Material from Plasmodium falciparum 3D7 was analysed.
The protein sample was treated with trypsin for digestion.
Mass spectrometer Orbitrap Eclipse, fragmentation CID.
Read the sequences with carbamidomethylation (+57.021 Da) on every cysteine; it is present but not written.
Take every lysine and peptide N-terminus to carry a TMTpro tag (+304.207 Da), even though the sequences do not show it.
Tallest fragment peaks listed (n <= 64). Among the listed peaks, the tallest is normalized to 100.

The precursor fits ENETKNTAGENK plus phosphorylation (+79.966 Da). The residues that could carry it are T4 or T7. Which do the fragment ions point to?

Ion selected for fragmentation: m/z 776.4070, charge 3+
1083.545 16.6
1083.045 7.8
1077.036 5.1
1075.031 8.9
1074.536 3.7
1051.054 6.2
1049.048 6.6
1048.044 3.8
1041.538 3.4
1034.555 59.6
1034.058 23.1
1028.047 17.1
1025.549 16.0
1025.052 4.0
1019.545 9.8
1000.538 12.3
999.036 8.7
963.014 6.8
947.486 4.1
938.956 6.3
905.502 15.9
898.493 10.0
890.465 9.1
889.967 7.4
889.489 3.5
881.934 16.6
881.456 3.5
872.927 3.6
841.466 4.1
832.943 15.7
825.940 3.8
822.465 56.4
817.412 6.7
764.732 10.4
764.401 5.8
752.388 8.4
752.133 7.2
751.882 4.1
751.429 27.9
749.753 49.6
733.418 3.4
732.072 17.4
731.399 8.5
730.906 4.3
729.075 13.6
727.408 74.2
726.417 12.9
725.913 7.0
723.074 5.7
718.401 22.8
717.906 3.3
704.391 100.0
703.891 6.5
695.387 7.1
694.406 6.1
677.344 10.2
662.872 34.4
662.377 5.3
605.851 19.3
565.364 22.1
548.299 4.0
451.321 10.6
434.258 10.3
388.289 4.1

T7 is the site: ENETKNT(+79.97)AGENK. The site that agrees with b5^2 at 605.851 and b6^2 at 662.872 is T7 and not T4.

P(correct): 99%
Peak annotations: 434.258 (b1) | 451.321 (y1) | 548.299 (b2) | 565.364 (y2) | 605.851 (b5^2) | 662.872 (b6^2) | 677.344 (b3) | 694.406 (y3) | 704.391 (b7-H3PO4^2) | 733.418 (y4-H2O) | 751.429 (y4) | 817.412 (b9^2) | 822.465 (y5) | 825.940 (y9^2) | 832.943 (b10-H3PO4^2) | 841.466 (y10-H3PO4^2) | 872.927 (b10-H2O^2) | 881.456 (y10-H2O^2) | 881.934 (b10^2) | 889.967 (b11-H3PO4^2) | 890.465 (y10^2) | 898.493 (y11-H3PO4^2) | 905.502 (y6-H3PO4) | 938.956 (b11^2) | 947.486 (y11^2) | 1019.545 (y7-H3PO4)